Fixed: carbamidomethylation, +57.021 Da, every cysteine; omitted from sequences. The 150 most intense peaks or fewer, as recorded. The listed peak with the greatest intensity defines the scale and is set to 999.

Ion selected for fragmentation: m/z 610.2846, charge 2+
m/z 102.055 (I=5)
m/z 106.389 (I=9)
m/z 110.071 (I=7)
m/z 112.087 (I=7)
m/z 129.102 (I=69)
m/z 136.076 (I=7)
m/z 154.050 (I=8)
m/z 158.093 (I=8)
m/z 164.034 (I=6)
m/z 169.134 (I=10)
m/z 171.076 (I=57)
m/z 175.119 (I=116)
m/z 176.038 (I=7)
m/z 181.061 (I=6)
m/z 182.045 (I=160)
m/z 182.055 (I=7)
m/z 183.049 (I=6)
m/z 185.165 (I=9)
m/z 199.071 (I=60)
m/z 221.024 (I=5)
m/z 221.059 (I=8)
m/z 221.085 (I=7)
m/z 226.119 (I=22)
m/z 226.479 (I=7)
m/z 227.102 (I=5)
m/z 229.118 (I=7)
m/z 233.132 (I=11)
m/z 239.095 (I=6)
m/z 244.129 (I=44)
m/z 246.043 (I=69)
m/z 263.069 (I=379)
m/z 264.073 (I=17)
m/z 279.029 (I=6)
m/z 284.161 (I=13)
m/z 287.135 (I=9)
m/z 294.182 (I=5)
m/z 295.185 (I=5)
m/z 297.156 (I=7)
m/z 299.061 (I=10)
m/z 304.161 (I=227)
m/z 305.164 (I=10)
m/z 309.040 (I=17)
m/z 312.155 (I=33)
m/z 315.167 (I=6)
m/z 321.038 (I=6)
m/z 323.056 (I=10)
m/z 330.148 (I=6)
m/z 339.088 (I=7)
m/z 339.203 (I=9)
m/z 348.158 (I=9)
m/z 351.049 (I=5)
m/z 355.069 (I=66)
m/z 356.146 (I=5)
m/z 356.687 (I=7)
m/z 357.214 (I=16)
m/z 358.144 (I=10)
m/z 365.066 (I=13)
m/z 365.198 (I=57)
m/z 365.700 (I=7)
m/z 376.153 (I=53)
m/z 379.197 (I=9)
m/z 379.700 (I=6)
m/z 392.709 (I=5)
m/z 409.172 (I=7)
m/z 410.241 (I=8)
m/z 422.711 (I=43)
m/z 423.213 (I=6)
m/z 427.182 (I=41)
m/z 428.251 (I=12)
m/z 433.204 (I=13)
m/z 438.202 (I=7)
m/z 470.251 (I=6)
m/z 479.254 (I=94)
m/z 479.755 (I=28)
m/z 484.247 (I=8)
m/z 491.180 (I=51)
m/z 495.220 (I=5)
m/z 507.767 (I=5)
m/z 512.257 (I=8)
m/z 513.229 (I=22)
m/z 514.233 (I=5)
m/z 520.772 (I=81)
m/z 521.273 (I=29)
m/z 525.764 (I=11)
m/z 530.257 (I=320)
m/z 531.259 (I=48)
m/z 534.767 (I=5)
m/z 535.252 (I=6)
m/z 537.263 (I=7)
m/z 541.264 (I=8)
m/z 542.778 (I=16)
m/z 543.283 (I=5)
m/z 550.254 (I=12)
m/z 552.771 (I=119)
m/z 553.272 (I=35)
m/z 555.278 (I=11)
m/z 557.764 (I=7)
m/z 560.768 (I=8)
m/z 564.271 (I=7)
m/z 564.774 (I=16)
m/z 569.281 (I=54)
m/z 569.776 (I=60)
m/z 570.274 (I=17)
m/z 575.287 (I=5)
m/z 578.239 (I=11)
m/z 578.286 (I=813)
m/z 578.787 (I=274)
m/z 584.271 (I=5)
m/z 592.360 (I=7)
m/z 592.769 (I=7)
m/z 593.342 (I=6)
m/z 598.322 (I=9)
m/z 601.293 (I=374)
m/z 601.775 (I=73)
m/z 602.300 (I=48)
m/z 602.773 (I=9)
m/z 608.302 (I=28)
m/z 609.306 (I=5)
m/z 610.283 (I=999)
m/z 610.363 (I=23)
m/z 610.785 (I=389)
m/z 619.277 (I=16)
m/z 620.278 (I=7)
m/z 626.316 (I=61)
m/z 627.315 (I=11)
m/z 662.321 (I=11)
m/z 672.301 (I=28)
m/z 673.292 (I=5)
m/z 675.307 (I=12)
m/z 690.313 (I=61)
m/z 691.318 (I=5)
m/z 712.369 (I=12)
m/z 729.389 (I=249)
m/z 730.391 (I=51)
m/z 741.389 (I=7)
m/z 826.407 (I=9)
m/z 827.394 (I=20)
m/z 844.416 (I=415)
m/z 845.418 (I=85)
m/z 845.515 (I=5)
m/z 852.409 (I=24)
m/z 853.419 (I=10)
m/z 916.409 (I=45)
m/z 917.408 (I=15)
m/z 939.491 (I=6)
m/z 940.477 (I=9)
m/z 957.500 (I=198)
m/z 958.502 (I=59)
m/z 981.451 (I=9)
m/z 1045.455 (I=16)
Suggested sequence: DM(+15.99)IDKAPEER [0.99]
Modifications: oxidation on M2; Formula: C49H82N14O20S; Monoisotopic mass: 1218.5551 Da; Precursor error: -0.3 ppm; Intensity explained: 85%; Bond coverage: 9 of 9; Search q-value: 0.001; Protein: Elongation factor Tu (tuf1, D6B595); Position in protein: 50-59; Termini: one end was not made by the enzyme; Order taken from the database: none
Assignments:
610.283: precursor++
578.286: precursor-CH4SO++
844.416: y7
610.785: precursor++ M+1
263.069: b2
601.293: y5
530.257: y4
578.787: precursor-CH4SO++ M+1
729.389: y6
304.161: y2
957.500: y8
552.771: y9++
175.119: y1
479.254: y8++
845.418: y7 M+1
520.772: y9-CH4SO++
601.775: precursor-NH3++
626.316: b6-CH4SO
690.313: b6
199.071: b2-CH4SO
958.502: y8 M+1
365.198: y6++
376.153: b3
491.180: b4
730.391: y6 M+1
602.300: y5 M+1
531.259: y4 M+1
916.409: b8
244.129: internal DK
422.711: y7++
427.182: b4-CH4SO
553.272: y9++ M+1
312.155: b3-CH4SO
521.273: y9-CH4SO++ M+1
672.301: b6-H2O
479.755: y8++ M+1
852.409: b8-CH4SO
513.229: y4-NH3
827.394: y7-NH3
264.073: b2 M+1
357.214: internal IDK
619.277: b5
1045.455: b9
917.408: b8 M+1
433.204: y3
428.251: internal IDKA
712.369: y6-NH3
555.278: b5-CH4SO
627.315: b6-CH4SO M+1
662.321: a6
358.144: b3-H2O
853.419: b8-CH4SO M+1
305.164: y2 M+1
940.477: y8-NH3
287.135: y2-NH3
981.451: b9-CH4SO
348.158: a3
826.407: y7-H2O
158.093: y1-NH3
229.118: internal ID
356.687: y6-NH3++
620.278: b5 M+1
112.087: imm(R-NH3)
365.700: y6++ M+1
470.251: y8-H2O++
423.213: y7++ M+1
315.167: internal DKA
939.491: y8-H2O
514.233: y4-NH3 M+1
102.055: imm(E)
356.146: internal PEE
673.292: b6-NH3
227.102: internal PE
584.271: y5-NH3
691.318: b6 M+1

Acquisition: Peptides were produced with trypsin as the protease. Acquisition details: instrument Orbitrap Exploris 480, fragmentation HCD.